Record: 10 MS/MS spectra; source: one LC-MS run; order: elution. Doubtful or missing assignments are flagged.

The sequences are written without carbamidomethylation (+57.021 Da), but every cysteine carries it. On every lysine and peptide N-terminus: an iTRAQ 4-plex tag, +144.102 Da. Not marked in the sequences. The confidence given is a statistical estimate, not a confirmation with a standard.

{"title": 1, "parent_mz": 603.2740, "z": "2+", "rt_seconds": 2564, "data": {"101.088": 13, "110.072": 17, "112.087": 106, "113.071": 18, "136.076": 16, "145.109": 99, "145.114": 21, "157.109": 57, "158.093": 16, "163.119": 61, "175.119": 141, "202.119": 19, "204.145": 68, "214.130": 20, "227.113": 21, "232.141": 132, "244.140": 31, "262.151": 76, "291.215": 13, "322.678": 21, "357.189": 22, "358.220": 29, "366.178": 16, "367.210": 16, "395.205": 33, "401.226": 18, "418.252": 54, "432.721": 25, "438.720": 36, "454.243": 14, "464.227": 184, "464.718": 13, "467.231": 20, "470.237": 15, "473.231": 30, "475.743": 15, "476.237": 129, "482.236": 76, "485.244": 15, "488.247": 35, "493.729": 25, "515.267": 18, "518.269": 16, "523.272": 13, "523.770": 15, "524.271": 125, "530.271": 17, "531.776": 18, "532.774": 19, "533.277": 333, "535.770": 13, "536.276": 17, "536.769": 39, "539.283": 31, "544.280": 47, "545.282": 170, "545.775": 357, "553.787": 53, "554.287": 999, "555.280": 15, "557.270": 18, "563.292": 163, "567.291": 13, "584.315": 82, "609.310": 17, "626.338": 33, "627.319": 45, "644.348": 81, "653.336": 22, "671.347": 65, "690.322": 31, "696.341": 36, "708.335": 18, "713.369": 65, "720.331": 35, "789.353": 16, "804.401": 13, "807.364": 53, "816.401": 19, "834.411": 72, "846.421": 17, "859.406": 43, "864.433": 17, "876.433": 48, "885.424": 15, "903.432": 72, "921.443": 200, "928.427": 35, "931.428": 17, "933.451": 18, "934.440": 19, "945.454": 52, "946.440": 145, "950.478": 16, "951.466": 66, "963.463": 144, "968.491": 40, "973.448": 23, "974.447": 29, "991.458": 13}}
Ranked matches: {"SYS[+79.9663]PERSR": "confident, 99%"}
Elemental formula: C44[13C]3H77N15[15N]O19P
Bonds covered: 6 of 7
Observed mass: 1204.533 Da
Matched peaks: 175.119 (y1 +R); 262.151 (y2 +S); 418.252 (y3 +R); 644.348 (y5 +PE); 322.678 (y5++); 232.141 (b1 +S); 395.205 (b2 +Y); 157.109 (y1-H2O); 158.093 (y1-NH3); 244.140 (y2-H2O); 401.226 (y3-NH3); 530.271 (y4-NH3); 626.338 (y5-H2O); 627.319 (y5-NH3); 713.369 (y6-H3PO4); 357.189 (y6-H3PO4++); 876.433 (y7-H3PO4); 438.720 (y7-H3PO4++); 464.227 (b3-H3PO4); 690.322 (b5-H3PO4); 846.421 (b6-H3PO4); 933.451 (b7-H3PO4); 467.231 (b7-H3PO4++); 204.145 (a1); 367.210 (a2); 554.287 (p-H3PO4++); 470.237 (internal PERS); 112.087 (R-NH3 immonium); 136.076 (Y immonium); 145.109 (cleaved tag)

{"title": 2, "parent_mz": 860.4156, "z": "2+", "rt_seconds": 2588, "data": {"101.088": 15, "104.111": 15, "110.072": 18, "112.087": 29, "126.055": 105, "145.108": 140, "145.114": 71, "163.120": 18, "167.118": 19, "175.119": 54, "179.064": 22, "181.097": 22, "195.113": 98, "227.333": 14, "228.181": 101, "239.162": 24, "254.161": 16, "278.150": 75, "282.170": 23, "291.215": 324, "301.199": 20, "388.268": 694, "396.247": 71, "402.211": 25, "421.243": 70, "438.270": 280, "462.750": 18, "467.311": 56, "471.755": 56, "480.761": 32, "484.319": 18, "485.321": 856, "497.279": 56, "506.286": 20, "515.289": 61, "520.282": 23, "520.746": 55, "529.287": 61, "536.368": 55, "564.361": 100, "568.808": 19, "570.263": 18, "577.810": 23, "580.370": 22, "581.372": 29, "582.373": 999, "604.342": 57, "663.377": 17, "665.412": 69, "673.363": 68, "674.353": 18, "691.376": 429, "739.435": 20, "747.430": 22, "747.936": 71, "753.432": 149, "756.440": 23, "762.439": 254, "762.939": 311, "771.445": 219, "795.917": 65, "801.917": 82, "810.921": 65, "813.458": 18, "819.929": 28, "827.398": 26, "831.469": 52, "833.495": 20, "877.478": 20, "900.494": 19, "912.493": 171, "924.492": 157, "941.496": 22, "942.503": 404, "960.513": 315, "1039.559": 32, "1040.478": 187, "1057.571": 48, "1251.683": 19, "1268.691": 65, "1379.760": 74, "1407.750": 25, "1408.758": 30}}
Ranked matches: {"HRPSS[+79.9663]PAT[+79.9663]PPPK": "likely, 70%", "HRPS[+79.9663]SPAT[+79.9663]PPPK": "unlikely, 30%"}
Too few site-determining ions to place the modification firmly.
Observed mass: 1718.817 Da
Matched peaks for the leading candidate: 291.215 (y1 +K); 388.268 (y2 +P); 485.321 (y3 +P); 582.373 (y4 +P); 282.170 (b1 +H); 438.270 (b2 +R); 467.311 (y3-H2O); 564.361 (y4-H2O); 665.412 (y5-H3PO4); 833.495 (y7-H3PO4); 421.243 (b2-NH3); 604.342 (b4-H2O); 691.376 (b5-H3PO4); 1040.478 (b8-H3PO4); 520.746 (b8-H3PO4++); 167.118 (internal PP-CO); 195.113 (internal PP); 254.161 (internal RP); 110.072 (H immonium); 112.087 (R-NH3 immonium); 145.108 (cleaved tag)

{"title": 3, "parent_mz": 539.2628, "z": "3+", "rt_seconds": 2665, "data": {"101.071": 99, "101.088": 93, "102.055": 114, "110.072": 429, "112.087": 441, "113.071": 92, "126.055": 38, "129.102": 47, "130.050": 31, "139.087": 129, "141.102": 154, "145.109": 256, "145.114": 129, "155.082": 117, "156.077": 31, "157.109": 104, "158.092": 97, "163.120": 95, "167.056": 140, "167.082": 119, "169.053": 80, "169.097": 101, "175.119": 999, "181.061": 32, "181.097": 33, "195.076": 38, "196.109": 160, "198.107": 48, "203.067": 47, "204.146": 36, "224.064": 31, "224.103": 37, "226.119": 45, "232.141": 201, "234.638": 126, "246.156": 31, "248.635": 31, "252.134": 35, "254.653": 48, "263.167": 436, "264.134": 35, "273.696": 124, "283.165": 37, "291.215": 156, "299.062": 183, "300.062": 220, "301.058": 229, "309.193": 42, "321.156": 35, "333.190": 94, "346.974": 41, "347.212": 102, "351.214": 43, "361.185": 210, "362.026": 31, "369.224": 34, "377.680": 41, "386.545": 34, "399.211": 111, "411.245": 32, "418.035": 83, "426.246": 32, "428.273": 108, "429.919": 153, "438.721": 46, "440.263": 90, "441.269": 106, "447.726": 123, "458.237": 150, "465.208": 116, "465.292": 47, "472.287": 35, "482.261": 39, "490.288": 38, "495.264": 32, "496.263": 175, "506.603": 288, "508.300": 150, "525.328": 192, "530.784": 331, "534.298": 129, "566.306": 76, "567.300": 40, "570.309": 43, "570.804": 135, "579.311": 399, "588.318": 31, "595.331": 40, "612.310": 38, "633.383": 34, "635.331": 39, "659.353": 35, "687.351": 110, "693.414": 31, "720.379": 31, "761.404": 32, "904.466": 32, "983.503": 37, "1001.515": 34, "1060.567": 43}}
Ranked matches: {"SEPPGSGS[+79.9663]PAPPRR": "possible, 60%", "SEPPGS[+79.9663]GSPAPPRR": "possible, 40%"}
Too few site-determining ions to place the modification firmly.
Observed mass: 1614.767 Da
Matched peaks for the leading candidate: 175.119 (y1 +R); 428.273 (y3 +PR); 525.328 (y4 +P); 263.167 (y4++); 693.414 (y6 +PA); 347.212 (y6++); 232.141 (b1 +S); 361.185 (b2 +E); 458.237 (b3 +P); 612.310 (b5 +PG); 157.109 (y1-H2O); 158.092 (y1-NH3); 411.245 (y3-NH3); 508.300 (y4-NH3); 254.653 (y4-NH3++); 482.261 (y10-H3PO4++); 1060.567 (y11-H3PO4); 530.784 (y11-H3PO4++); 579.311 (y12-H3PO4++); 204.146 (a1); 333.190 (a2); 506.603 (p-H3PO4+++); 252.134 (internal PPG); 351.214 (internal PPR); 102.055 (E immonium); 112.087 (R-NH3 immonium); 145.109 (cleaved tag)

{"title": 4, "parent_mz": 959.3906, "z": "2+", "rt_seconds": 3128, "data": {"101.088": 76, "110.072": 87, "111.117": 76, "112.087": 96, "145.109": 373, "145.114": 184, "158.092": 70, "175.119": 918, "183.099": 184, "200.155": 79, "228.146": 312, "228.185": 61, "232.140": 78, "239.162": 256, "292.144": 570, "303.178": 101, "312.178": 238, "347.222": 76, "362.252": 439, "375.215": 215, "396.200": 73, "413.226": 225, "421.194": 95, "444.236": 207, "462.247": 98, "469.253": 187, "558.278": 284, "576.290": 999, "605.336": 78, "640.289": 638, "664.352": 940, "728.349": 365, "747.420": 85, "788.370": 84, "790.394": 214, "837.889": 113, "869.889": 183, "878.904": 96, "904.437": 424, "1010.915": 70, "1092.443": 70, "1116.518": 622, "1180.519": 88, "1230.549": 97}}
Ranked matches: {"M[+15.9949]FSNPDNGS[+79.9663]PAM[+15.9949]THR": "probable, 90%"}
Elemental formula: C72[13C]3H117N23[15N]O29PS2
Bonds covered: 6 of 14
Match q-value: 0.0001
Observed mass: 1916.767 Da
Matched peaks: 175.119 (y1 +R); 312.178 (y2 +H); 413.226 (y3 +T); 728.349 (y6 +PAM[+15.9949]); 292.144 (b1 +M[+15.9949]); 640.289 (b4 +FSN); 158.092 (y1-NH3); 396.200 (y3-NH3); 664.352 (y6-CH4SO); 1180.519 (y11-H3PO4); 375.215 (b2-CH4SO); 462.247 (b3-CH4SO); 576.290 (b4-CH4SO); 788.370 (b6-CH4SO); 110.072 (H immonium); 112.087 (R-NH3 immonium); 145.109 (cleaved tag)

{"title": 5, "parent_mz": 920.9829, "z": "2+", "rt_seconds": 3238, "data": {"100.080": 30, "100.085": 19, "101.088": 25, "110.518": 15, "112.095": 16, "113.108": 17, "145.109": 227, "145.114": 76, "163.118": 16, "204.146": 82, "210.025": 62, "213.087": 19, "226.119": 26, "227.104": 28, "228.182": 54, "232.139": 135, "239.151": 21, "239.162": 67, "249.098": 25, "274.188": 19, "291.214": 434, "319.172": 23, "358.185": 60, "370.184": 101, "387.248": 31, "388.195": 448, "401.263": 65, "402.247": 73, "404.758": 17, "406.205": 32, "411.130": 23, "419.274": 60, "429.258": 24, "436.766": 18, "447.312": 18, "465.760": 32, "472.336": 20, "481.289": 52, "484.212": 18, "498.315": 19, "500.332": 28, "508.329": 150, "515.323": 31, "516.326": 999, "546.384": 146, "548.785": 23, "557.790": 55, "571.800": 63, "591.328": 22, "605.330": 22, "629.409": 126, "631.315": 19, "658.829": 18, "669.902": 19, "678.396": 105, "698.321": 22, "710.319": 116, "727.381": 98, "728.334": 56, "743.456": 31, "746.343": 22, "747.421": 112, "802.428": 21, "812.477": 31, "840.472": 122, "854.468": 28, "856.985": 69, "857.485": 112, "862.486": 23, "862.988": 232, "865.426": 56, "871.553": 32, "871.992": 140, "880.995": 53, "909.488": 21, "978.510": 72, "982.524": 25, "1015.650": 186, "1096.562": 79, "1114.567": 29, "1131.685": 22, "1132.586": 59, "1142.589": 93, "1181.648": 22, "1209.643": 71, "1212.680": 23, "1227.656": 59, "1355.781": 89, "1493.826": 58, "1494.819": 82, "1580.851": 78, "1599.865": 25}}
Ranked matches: {"SSS[+79.9663]PQDKNLPQK": "confident, 99%"}
Elemental formula: C67[13C]9H130N20[15N]3O27P
Bonds covered: 9 of 11
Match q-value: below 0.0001
Observed mass: 1839.951 Da
Matched peaks: 291.214 (y1 +K); 419.274 (y2 +Q); 516.326 (y3 +P); 629.409 (y4 +L); 743.456 (y5 +N); 1015.650 (y6 +K); 508.329 (y6++); 1355.781 (y9 +PQD); 678.396 (y9++); 232.139 (b1 +S); 319.172 (b2 +S); 274.188 (y1-NH3); 401.263 (y2-H2O); 402.247 (y2-NH3); 498.315 (y3-H2O); 388.195 (b3-H3PO4); 728.334 (b6-H3PO4); 1114.567 (b8-H3PO4); 557.790 (b8-H3PO4++); 1227.656 (b9-H3PO4); 204.146 (a1); 871.992 (p-H3PO4++); 226.119 (internal PQ); 387.248 (internal KN); 500.332 (internal KNL); 727.381 (internal PQDKN); 840.472 (internal PQDKNL); 145.109 (cleaved tag)

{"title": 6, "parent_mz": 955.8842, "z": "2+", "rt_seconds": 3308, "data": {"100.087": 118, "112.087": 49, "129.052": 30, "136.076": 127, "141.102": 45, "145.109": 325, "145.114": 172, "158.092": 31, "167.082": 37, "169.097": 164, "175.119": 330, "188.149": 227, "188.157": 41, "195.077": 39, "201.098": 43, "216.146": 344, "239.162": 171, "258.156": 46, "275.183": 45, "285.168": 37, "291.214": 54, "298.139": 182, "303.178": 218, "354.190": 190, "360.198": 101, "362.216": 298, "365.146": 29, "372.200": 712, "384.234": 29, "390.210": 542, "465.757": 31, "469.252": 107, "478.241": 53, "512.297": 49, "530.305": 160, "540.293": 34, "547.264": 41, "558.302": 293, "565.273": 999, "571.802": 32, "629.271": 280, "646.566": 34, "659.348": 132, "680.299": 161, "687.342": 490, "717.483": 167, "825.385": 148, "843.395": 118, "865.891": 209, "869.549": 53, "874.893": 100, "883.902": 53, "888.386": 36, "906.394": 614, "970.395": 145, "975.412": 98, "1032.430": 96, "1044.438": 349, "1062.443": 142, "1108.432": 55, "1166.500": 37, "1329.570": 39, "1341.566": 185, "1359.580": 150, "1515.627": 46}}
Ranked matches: {"ASSPAESS[+79.9663]PEDSGYM[+15.9949]R": "probable, 90%", "ASSPAES[+79.9663]SPEDSGYM[+15.9949]R": "unlikely, 10%"}
Too few site-determining ions to place the modification firmly.
Elemental formula: C71[13C]3H116N20[15N]O34PS
Bonds covered: 8 of 15
Observed mass: 1909.754 Da
Matched peaks for the leading candidate: 175.119 (y1 +R); 629.271 (y5); 970.395 (y8 +PED); 216.146 (b1 +A); 303.178 (b2 +S); 390.210 (b3 +S); 558.302 (b5 +PA); 687.342 (b6 +E); 158.092 (y1-NH3); 258.156 (y2-CH4SO); 478.241 (y4-CH4SO); 565.273 (y5-CH4SO); 680.299 (y6-CH4SO); 906.394 (y8-CH4SO); 285.168 (b2-H2O); 372.200 (b3-H2O); 469.252 (b4-H2O); 540.293 (b5-H2O); 843.395 (b8-H3PO4); 188.149 (a1); 275.183 (a2); 362.216 (a3); 530.305 (a5); 659.348 (a6); 141.102 (internal PA-CO); 169.097 (internal PA); 298.139 (internal PAE); 112.087 (R-NH3 immonium); 136.076 (Y immonium); 145.109 (cleaved tag)

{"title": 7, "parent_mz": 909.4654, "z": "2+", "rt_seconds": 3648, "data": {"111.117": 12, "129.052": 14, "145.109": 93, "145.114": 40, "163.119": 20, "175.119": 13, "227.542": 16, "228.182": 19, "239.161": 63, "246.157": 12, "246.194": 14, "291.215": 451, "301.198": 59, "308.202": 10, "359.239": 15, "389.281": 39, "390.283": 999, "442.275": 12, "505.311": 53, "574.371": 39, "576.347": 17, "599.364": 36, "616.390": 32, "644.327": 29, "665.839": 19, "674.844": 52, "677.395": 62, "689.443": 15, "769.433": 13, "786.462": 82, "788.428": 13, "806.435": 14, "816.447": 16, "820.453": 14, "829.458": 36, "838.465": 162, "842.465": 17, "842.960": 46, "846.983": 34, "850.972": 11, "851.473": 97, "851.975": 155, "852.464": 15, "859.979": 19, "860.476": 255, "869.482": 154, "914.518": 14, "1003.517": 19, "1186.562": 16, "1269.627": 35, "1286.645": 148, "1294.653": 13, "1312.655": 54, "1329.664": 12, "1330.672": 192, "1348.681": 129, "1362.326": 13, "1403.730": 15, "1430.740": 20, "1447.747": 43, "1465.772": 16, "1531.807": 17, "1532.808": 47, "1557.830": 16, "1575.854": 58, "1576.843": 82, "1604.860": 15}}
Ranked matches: {"TLTRTS[+79.9663]QETADVK": "likely, 80%", "TLTRT[+79.9663]SQETADVK": "unlikely, 15%"}
Too few site-determining ions to place the modification firmly.
Observed mass: 1816.916 Da
Matched peaks for the leading candidate: 291.215 (y1 +K); 390.283 (y2 +V); 505.311 (y3 +D); 576.347 (y4 +A); 677.395 (y5 +T); 806.435 (y6 +E); 246.157 (b1 +T); 359.239 (b2 +L); 616.390 (b4 +TR); 788.428 (y6-H2O); 1003.517 (y8-H3PO4); 442.275 (b3-H2O); 599.364 (b4-NH3); 786.462 (b6-H3PO4); 914.518 (b7-H3PO4); 1330.672 (b11-H3PO4); 665.839 (b11-H3PO4++); 860.476 (p-H3PO4++); 145.109 (cleaved tag)

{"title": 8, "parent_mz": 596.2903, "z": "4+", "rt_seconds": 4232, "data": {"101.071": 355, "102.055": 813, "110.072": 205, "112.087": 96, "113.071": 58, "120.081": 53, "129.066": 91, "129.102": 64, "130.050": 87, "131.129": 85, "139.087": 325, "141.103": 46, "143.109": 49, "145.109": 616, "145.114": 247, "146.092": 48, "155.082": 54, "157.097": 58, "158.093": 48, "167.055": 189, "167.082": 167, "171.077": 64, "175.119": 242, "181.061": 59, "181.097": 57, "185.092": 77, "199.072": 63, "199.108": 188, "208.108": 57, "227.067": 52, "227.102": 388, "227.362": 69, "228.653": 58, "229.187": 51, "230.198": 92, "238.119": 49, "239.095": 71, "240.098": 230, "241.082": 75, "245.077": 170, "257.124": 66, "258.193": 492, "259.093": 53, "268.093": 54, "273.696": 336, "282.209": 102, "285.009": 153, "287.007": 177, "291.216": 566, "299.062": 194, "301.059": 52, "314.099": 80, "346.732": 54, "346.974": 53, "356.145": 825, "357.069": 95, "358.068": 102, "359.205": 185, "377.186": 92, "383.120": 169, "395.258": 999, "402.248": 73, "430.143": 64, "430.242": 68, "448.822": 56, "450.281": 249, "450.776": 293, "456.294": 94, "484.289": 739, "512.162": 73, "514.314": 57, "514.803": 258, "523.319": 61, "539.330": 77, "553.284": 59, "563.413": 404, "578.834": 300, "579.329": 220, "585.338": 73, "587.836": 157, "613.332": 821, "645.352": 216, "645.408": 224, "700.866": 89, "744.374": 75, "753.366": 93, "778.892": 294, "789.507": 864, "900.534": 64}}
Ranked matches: {"LPEEPSS[+79.9663]EDEQQPEKK": "possible, 55%", "LPEEPS[+79.9663]SEDEQQPEKK": "possible, 45%"}
Too few site-determining ions to place the modification firmly.
Observed mass: 2381.132 Da
Matched peaks for the leading candidate: 291.216 (y1 +K); 563.413 (y2 +K); 282.209 (y2++); 346.732 (y3++ +E); 789.507 (y4 +P); 395.258 (y4++); 523.319 (y6++ +QQ); 587.836 (y7++ +E); 645.352 (y8++ +D); 258.193 (b1 +L); 484.289 (b3 +PE); 613.332 (b4 +E); 273.696 (y2-NH3++); 900.534 (y5-NH3); 450.281 (y5-H2O++); 450.776 (y5-NH3++); 514.314 (y6-H2O++); 514.803 (y6-NH3++); 578.834 (y7-H2O++); 579.329 (y7-NH3++); 700.866 (y9-H2O++); 230.198 (a1); 456.294 (a3); 585.338 (a4); 157.097 (internal PS-CO); 167.082 (internal PS-H2O); 185.092 (internal PS); 199.108 (internal PE-CO); 227.067 (internal ED-H2O); 227.102 (internal PE); 241.082 (internal EE-H2O); 245.077 (internal ED); 257.124 (internal QQ); 259.093 (internal EE); 356.145 (internal PEE); 402.248 (internal EK); 101.071 (Q immonium); 102.055 (E immonium); 145.109 (cleaved tag)

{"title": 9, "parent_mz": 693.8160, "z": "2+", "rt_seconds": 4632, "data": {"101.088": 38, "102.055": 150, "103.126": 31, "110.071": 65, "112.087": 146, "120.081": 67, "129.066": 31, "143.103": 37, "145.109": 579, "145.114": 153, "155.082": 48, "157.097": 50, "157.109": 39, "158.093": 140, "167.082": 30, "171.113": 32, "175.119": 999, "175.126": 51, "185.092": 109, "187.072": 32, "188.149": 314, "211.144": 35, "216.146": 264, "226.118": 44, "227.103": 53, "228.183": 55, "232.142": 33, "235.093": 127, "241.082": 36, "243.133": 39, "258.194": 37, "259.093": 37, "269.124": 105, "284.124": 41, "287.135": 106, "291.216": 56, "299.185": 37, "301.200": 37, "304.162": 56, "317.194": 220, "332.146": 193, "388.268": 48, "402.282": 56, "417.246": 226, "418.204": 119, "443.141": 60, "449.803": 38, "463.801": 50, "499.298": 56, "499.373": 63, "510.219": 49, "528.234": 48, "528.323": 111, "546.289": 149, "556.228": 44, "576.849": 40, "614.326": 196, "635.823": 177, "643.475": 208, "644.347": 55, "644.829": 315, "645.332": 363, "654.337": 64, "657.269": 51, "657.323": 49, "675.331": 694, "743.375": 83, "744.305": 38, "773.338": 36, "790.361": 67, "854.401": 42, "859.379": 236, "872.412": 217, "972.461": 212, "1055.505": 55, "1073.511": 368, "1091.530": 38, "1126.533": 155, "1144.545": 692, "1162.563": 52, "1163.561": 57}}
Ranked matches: {"ATIS[+79.9663]DEEIER": "confident, 99%"}
Elemental formula: C51[13C]3H92N14[15N]O25P
Bonds covered: 8 of 9
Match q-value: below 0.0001
Observed mass: 1385.617 Da
Matched peaks: 175.119 (y1 +R); 304.162 (y2 +E); 417.246 (y3 +I); 546.289 (y4 +E); 675.331 (y5 +E); 790.361 (y6 +D); 216.146 (b1 +A); 317.194 (b2 +T); 157.109 (y1-H2O); 158.093 (y1-NH3); 287.135 (y2-NH3); 657.323 (y5-H2O); 773.338 (y6-NH3); 859.379 (y7-H3PO4); 972.461 (y8-H3PO4); 1073.511 (y9-H3PO4); 299.185 (b2-H2O); 499.298 (b4-H3PO4); 614.326 (b5-H3PO4); 743.375 (b6-H3PO4); 872.412 (b7-H3PO4); 188.149 (a1); 402.282 (a3); 644.829 (p-H3PO4++); 241.082 (internal EE-H2O); 243.133 (internal EI); 259.093 (internal EE); 102.055 (E immonium); 112.087 (R-NH3 immonium); 145.109 (cleaved tag); 645.332 (p-H3PO4++ 13C)

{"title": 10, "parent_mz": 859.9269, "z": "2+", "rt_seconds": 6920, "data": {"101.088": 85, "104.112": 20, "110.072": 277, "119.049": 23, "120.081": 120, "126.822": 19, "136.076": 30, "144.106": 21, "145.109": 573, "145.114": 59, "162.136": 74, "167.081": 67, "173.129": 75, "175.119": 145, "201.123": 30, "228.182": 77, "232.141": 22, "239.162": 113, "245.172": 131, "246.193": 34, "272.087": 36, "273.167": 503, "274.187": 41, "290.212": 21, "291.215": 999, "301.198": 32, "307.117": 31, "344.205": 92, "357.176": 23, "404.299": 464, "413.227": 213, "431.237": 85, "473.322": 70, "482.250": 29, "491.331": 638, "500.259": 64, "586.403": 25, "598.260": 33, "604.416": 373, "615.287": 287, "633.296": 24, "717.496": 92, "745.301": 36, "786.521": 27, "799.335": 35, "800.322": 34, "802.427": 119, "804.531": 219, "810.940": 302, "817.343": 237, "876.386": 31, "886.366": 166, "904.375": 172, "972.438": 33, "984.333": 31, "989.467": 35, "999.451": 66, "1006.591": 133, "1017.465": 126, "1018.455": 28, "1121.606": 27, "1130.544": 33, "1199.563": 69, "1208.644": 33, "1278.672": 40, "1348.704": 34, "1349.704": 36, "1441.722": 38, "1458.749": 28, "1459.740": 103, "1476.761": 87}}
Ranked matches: {"QAS[+79.9663]SDSDSILSLK": "possible, 50%", "QASS[+79.9663]DSDSILSLK": "possible, 50%"}
Too few site-determining ions to place the modification firmly.
Observed mass: 1717.839 Da
Matched peaks for the leading candidate: 291.215 (y1 +K); 404.299 (y2 +L); 491.331 (y3 +S); 604.416 (y4 +L); 717.496 (y5 +I); 804.531 (y6 +S); 1006.591 (y8 +SD); 1121.606 (y9 +D); 1208.644 (y10 +S); 273.167 (b1 +Q); 344.205 (b2 +A); 274.187 (y1-NH3); 473.322 (y3-H2O); 586.403 (y4-H2O); 786.521 (y6-H2O); 1348.704 (y12-H3PO4); 413.227 (b3-H3PO4); 500.259 (b4-H3PO4); 615.287 (b5-H3PO4); 817.343 (b7-H3PO4); 904.375 (b8-H3PO4); 1017.465 (b9-H3PO4); 1130.544 (b10-H3PO4); 245.172 (a1); 810.940 (p-H3PO4++); 173.129 (internal SI-CO); 201.123 (internal SI); 145.109 (cleaved tag); 1349.704 (y12-H3PO4 13C)

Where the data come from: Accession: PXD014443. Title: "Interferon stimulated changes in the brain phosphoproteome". The material is from Mus musculus. Sample conditions: material: primary astrocytes; extract: singly phosphorylated peptides; fraction: 2. The digestion used trypsin. Acquired on Q Exactive.